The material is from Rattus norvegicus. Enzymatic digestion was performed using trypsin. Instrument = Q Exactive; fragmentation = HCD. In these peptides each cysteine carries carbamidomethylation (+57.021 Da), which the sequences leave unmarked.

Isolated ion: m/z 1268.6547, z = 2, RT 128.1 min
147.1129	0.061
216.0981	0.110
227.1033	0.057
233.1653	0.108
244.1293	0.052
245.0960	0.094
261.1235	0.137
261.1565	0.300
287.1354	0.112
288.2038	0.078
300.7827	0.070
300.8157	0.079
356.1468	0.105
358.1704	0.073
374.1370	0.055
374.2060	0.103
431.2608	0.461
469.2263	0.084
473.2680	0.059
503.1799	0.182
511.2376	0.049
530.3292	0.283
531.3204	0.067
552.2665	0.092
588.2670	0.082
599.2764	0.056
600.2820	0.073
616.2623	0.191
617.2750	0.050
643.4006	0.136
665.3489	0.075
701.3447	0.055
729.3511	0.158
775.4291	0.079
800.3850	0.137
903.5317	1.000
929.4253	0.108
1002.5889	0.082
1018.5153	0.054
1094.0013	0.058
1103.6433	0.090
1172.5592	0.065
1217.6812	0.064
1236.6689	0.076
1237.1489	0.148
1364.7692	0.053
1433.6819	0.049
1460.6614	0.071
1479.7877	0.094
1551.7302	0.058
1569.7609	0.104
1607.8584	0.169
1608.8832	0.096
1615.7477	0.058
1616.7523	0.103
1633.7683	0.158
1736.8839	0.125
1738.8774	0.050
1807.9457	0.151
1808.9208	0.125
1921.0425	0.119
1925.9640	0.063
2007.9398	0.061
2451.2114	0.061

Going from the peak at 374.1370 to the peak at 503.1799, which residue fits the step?
A gap of 129.0429 fits glutamate (E), residue mass 129.0426.

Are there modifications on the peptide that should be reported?
Yes, it bears oxidation on M1.

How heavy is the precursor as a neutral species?
2535.295 Da, calculated as (m/z − 1.00728) × 2.

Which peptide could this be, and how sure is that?
1. M(ox)PEEILAEKDFNTVPYIVGINK: confident, 99%

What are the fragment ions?
ion	m/z
y1	147.1129
int NT	216.0981
int PE	227.1033
y2-NH3	244.1293
b2	245.0960
int PY	261.1235
y2	261.1565
int PEE	356.1468
b3	374.1370
int PYI	374.2060
y4	431.2608
int PEEI	469.2263
b4	503.1799
y5	530.3292
b5-CH4SO	552.2665
a5	588.2670
b5	616.2623
b6-CH4SO	665.3489
b6	729.3511
b7	800.3850
y8	903.5317
b8	929.4253
y9	1002.5889
y10	1103.6433
b10	1172.5592
y11	1217.6812
y12	1364.7692
b12	1433.6819
y13	1479.7877
y14	1607.8584
b14-H2O	1615.7477
b14-NH3	1616.7523
b14	1633.7683
y16	1807.9457
y17	1921.0425